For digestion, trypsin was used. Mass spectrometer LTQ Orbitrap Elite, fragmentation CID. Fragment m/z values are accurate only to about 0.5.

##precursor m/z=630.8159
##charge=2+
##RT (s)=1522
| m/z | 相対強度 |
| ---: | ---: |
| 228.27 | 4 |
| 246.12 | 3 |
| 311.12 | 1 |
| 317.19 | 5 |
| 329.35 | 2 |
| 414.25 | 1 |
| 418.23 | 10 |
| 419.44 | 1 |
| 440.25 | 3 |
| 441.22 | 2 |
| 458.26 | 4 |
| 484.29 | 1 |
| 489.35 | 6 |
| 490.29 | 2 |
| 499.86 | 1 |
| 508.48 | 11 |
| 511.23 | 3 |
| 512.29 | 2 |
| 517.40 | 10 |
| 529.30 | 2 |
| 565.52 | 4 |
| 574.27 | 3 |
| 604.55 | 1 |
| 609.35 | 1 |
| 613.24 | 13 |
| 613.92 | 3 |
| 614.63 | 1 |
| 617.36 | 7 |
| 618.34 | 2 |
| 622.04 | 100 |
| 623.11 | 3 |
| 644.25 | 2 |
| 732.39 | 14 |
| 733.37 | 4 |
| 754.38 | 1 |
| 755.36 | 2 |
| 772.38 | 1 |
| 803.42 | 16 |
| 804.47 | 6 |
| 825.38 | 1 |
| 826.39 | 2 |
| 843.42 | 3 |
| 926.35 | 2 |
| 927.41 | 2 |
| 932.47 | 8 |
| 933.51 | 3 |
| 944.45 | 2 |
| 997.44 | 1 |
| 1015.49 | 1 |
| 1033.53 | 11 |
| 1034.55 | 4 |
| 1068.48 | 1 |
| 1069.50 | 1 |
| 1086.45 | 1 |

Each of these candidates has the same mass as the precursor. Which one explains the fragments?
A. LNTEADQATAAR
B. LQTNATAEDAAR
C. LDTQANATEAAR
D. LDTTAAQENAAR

LNTEADQATAAR, choice A.

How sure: confident
Ion assignments: {"y2": 246.12, "y3": 317.19, "b3": 329.35, "y4": 418.23, "b4-H2O": 440.25, "b4": 458.26, "y5": 489.35, "y5 M+1": 490.29, "y10-H2O++": 508.48, "b5-H2O": 511.23, "y10++": 517.40, "b5": 529.30, "y11++": 574.27, "y6": 617.36, "y6 M+1": 618.34, "precursor-H2O++": 622.04, "y7": 732.39, "y7 M+1": 733.37, "b7": 772.38, "y8": 803.42, "y8 M+1": 804.47, "b8-NH3": 826.39, "b8": 843.42, "b9-NH3": 927.41, "y9": 932.47, "y9 M+1": 933.51, "b9": 944.45, "y10": 1033.53, "y10 M+1": 1034.55}